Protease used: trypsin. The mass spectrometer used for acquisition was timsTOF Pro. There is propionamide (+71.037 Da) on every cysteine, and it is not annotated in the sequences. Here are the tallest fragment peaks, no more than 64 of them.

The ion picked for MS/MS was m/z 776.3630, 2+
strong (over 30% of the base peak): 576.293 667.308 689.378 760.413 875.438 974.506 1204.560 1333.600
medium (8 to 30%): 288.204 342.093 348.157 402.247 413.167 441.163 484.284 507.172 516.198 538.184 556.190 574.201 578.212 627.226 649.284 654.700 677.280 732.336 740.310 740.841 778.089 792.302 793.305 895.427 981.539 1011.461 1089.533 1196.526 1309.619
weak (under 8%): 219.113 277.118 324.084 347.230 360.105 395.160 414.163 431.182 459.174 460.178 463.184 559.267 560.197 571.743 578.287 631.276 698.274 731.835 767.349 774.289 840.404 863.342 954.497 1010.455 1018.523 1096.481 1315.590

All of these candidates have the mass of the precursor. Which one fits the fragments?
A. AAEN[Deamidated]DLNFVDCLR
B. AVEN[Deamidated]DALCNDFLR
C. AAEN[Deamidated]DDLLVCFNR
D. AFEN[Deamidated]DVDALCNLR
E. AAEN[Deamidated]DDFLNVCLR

Chosen: D (AFEN[Deamidated]DVDALCNLR). For the b and y ions, the match counts are 2 for A, 2 for B, 1 for C, 19 for D and 2 for E.

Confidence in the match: 99%
Explained peaks:
y2: 288.20
y3: 402.25
y4: 576.29
y5: 689.38
y6: 760.41
y7: 875.44
y8: 974.51
y9: 1089.53
y10: 1204.56
y11: 1333.60
y11++: 667.31
y12++: 740.84
b2: 219.11
b3: 348.16
b4: 463.18
b5: 578.21
b6: 677.28
b7: 792.30
b8: 863.34
y4-NH3: 559.27
y11-H2O: 1315.59
y12-H2O++: 731.84
y12-NH3++: 732.34
b5-H2O: 560.20
b7-H2O: 774.29
a6: 649.28
precursor-H2O++: 767.35
internal FE: 277.12
internal EN[Deamidated]D-H2O: 342.09
internal EN[Deamidated]D: 360.11
internal EN[Deamidated]DV: 459.17
internal FEN[Deamidated]D: 507.17
b7 M+1: 793.31